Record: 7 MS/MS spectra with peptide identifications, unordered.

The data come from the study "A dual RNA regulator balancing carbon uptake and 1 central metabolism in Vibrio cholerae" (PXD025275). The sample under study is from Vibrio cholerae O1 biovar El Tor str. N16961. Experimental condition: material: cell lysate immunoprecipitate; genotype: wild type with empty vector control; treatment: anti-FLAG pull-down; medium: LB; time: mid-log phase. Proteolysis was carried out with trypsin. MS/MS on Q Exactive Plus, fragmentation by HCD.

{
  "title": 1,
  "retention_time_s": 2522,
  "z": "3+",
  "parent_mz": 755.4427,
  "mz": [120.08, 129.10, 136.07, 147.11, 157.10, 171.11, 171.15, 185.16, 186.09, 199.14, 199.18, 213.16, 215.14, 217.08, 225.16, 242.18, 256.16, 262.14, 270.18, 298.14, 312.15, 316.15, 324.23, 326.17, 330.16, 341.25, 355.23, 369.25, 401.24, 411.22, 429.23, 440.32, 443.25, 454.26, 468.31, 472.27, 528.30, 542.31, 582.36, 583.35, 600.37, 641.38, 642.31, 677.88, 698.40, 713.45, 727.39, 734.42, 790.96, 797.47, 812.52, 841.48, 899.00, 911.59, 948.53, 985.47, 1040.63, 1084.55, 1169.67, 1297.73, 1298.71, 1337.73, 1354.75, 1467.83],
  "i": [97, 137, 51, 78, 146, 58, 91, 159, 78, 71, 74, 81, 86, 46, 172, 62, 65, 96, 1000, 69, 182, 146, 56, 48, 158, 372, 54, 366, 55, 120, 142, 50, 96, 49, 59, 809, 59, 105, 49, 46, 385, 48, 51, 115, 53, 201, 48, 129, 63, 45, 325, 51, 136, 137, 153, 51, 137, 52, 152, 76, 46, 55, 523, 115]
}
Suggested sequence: VGLVVDTLIGQEEVVIKPLDK (0.99)
Theoretical neutral mass: 2263.3039 Da
Bonds covered: 18 of 20
Labelled peaks: 129.10 = a2+ | 147.11 = y1+ | 157.10 = b2+ | 171.11 = GL internal | 171.15 = VV-CO internal | 185.16 = LV-CO internal | 186.09 = GQ internal | 199.14 = VV internal | 213.16 = LV internal | 215.14 = TL internal | 217.08 = DT internal | 242.18 = a3+ | 262.14 = y2+ | 270.18 = b3+ | 298.14 = VDT-H2O internal | 312.15 = DTL-H2O internal | 316.15 = VDT internal | 326.17 = PLD internal | 330.16 = DTL internal | 341.25 = a4+ | 369.25 = b4+ | 429.23 = VDTL internal | 440.32 = a5+ | 443.25 = DTLI internal | 454.26 = y4-H2O+ | 468.31 = b5+ | 472.27 = y4+ | 582.36 = y5-H2O+ | 583.35 = b6+ | 600.37 = y5+ | 677.88 = y12++ | 713.45 = y6+ | 734.42 = y13++ | 790.96 = y14++ | 797.47 = b8+ | 812.52 = y7+ | 841.48 = y15++ | 899.00 = y16++ | 911.59 = y8+ | 948.53 = y17++ | 1040.63 = y9+ | 1169.67 = y10+ | 1297.73 = y11+ | 1337.73 = y12-NH3+ | 1354.75 = y12+ | 1467.83 = y13+

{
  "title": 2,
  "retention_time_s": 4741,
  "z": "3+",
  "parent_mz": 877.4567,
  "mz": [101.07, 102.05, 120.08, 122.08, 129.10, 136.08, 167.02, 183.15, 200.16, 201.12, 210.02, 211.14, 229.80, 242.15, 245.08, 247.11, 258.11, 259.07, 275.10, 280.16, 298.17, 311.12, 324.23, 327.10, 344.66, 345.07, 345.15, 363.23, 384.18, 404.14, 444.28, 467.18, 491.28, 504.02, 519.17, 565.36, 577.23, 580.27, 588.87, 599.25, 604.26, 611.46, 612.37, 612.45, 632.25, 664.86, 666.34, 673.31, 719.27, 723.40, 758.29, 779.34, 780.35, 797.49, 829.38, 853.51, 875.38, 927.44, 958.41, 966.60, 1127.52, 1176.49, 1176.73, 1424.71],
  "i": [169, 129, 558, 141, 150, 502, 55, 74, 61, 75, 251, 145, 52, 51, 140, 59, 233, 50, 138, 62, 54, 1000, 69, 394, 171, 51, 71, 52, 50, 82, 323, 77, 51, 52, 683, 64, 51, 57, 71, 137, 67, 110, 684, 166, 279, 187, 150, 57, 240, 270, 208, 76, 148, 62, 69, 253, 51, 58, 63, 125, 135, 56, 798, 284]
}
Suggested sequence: (pyro)-QYEDLSGVTYSDIPLLIQPAPSIK (0.90)
Theoretical neutral mass: 2629.3527 Da
Bonds covered: 11 of 23
Labelled peaks: 101.07 = immonium Q | 102.05 = immonium E | 129.10 = y1-H2O+ | 136.08 = immonium Y | 183.15 = IP-CO internal | 201.12 = LS internal | 211.14 = IP internal | 242.15 = IQ internal | 245.08 = ED internal | 247.11 = a2+ | 275.10 = b2+ | 298.17 = y6-NH3++ | 324.23 = IPL internal | 404.14 = b3+ | 444.28 = y4+ | 467.18 = TYSD internal | 519.17 = b4+ | 565.36 = PLLIQ internal | 588.87 = y11++ | 604.26 = a5+ | 612.37 = y6+ | 632.25 = b5+ | 719.27 = b6+ | 723.40 = y7-NH3+ | 758.29 = b7-H2O+ | 853.51 = y8+ | 875.38 = b8+ | 958.41 = b9-H2O+ | 966.60 = y9+ | 1176.73 = y11+

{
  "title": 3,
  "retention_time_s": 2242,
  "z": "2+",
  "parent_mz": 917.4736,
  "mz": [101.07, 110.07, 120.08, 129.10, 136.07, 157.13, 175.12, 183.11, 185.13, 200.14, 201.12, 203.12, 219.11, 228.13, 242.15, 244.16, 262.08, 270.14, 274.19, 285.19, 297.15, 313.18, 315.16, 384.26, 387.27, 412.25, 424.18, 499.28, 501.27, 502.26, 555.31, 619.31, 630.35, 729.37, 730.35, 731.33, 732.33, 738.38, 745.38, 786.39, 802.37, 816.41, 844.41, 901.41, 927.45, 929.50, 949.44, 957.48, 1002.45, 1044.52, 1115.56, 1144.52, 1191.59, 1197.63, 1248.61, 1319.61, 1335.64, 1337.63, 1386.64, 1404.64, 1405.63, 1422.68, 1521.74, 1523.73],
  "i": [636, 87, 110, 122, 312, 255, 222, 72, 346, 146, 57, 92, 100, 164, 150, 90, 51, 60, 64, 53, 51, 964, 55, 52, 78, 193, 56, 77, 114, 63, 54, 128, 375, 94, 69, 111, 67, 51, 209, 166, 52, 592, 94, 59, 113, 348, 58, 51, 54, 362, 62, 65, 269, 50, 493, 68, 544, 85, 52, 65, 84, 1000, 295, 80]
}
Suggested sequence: ALQVSSGFDIADNEIVR (0.99)
Theoretical neutral mass: 1832.9268 Da
Bonds covered: 14 of 16
Labelled peaks: 101.07 = immonium Q | 120.08 = immonium F | 157.13 = a2+ | 175.12 = y1+ | 185.13 = b2+ | 200.14 = QV-CO internal | 228.13 = QV internal | 242.15 = LQ internal | 274.19 = y2+ | 285.19 = a3+ | 297.15 = QVS-H2O internal | 313.18 = b3+ | 315.16 = QVS internal | 384.26 = a4+ | 387.27 = y3+ | 412.25 = b4+ | 499.28 = b5+ | 630.35 = y5+ | 745.38 = y6+ | 816.41 = y7+ | 929.50 = y8+ | 1044.52 = y9+ | 1191.59 = y10+ | 1248.61 = y11+ | 1335.64 = y12+ | 1422.68 = y13+ | 1521.74 = y14+

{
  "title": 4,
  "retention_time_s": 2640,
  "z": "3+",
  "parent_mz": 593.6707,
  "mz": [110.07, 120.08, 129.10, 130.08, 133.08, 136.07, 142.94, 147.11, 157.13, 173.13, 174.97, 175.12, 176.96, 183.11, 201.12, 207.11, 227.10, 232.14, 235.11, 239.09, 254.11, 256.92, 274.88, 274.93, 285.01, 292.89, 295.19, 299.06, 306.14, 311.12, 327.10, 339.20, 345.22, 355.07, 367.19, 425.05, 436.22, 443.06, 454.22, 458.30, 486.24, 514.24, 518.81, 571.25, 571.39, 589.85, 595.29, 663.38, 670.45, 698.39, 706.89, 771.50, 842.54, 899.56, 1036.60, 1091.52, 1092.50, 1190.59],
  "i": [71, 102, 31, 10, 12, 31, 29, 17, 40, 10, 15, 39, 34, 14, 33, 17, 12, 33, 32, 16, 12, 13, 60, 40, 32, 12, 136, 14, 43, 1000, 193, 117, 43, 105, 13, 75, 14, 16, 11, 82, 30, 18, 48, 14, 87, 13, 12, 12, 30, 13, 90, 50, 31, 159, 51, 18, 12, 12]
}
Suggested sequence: (pyro)-QAAISFAAHGATVILLGR (0.99)
Theoretical neutral mass: 1777.9839 Da
Bonds covered: 14 of 17
Labelled peaks: 110.07 = immonium H | 120.08 = immonium F | 175.12 = y1+ | 232.14 = y2+ | 254.11 = b3+ | 306.14 = SFA internal | 339.20 = a4+ | 345.22 = y3+ | 367.19 = b4+ | 436.22 = b5-H2O+ | 454.22 = b5+ | 458.30 = y4+ | 518.81 = y10++ | 571.39 = y5+ | 589.85 = y12++ | 663.38 = y13++ | 670.45 = y6+ | 698.39 = y14-NH3++ | 706.89 = y14++ | 771.50 = y7+ | 842.54 = y8+ | 899.56 = y9+ | 1036.60 = y10+ | 1091.52 = b12-H2O+ | 1092.50 = b12-NH3+ | 1190.59 = b13-H2O+

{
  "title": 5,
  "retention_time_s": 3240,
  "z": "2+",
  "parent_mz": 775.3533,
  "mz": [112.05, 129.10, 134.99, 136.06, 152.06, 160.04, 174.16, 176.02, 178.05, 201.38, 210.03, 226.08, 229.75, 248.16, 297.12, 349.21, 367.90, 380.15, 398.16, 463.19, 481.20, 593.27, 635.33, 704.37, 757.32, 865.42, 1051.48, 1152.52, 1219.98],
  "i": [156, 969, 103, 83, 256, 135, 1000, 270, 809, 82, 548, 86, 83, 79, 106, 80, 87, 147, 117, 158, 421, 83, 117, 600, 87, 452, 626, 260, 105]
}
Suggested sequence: (pyro)-QNATTGETETNATTK (0.99)
Theoretical neutral mass: 1548.6904 Da
Bonds covered: 8 of 14
Labelled peaks: 129.10 = y1-H2O+ | 226.08 = b2+ | 248.16 = y2+ | 297.12 = b3+ | 349.21 = y3+ | 380.15 = b4-H2O+ | 398.16 = b4+ | 481.20 = b5-H2O+ | 635.33 = y6+ | 865.42 = y8+ | 1051.48 = y10+ | 1152.52 = y11+

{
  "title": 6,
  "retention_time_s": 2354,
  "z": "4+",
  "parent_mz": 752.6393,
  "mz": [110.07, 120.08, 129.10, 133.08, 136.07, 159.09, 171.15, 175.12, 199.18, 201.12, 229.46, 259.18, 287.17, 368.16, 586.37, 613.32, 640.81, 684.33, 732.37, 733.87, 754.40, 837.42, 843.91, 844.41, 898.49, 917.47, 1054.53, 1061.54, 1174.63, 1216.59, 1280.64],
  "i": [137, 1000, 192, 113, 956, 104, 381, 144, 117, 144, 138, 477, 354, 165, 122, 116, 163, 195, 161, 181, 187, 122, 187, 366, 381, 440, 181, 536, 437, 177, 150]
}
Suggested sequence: VVTEDRVVYLFGYVSPEHAEMAIGVAR (0.90)
Theoretical neutral mass: 3006.5273 Da
Bonds covered: 10 of 26
Labelled peaks: 110.07 = immonium H | 120.08 = immonium F | 136.07 = immonium Y | 171.15 = a2+ | 175.12 = y1+ | 201.12 = VT internal | 368.16 = FGY internal | 586.37 = y6+ | 640.81 = y12++ | 684.33 = y13++ | 733.87 = y14++ | 843.91 = y16++ | 844.41 = y16++ isotope | 898.49 = b8+ | 917.47 = y17++ | 1054.53 = y10+ | 1061.54 = b9+ | 1174.63 = b10+ | 1280.64 = y12+

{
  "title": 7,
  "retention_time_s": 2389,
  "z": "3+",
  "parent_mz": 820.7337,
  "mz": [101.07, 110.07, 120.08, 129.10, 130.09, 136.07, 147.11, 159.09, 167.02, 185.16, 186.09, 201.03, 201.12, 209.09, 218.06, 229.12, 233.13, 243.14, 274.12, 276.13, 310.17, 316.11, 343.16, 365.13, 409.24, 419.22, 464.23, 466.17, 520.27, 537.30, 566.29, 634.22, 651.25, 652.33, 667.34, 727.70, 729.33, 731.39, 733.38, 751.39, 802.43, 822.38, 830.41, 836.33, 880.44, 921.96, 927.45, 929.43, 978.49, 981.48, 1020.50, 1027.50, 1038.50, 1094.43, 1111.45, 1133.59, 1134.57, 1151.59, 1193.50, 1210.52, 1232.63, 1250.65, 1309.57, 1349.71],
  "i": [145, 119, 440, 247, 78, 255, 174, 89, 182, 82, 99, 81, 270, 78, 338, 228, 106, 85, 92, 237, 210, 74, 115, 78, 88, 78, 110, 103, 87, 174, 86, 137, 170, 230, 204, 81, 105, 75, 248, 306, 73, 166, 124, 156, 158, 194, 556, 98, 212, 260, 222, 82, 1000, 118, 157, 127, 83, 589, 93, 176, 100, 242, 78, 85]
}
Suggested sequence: GC(cam)FTNAGQFQVVIGTEVDQVYK (0.99)
Theoretical neutral mass: 2459.1791 Da
Bonds covered: 17 of 21
Labelled peaks: 101.07 = immonium Q | 120.08 = immonium F | 129.10 = y1-H2O+ | 130.09 = y1-NH3+ | 136.07 = immonium Y | 147.11 = y1+ | 186.09 = NA internal | 201.12 = EV-CO internal | 218.06 = b2+ | 229.12 = EV internal | 276.13 = QF internal | 310.17 = y2+ | 343.16 = VDQ internal | 365.13 = b3+ | 409.24 = y3+ | 466.17 = b4+ | 520.27 = y4-NH3+ | 537.30 = y4+ | 634.22 = b6-NH3+ | 651.25 = b6+ | 652.33 = y5+ | 733.38 = y6-H2O+ | 751.39 = y6+ | 836.33 = b8+ | 880.44 = y7+ | 981.48 = y8+ | 1020.50 = y9-H2O+ | 1038.50 = y9+ | 1094.43 = b10-NH3+ | 1111.45 = b10+ | 1133.59 = y10-H2O+ | 1134.57 = y10-NH3+ | 1151.59 = y10+ | 1193.50 = b11-NH3+ | 1210.52 = b11+ | 1232.63 = y11-H2O+ | 1250.65 = y11+ | 1349.71 = y12+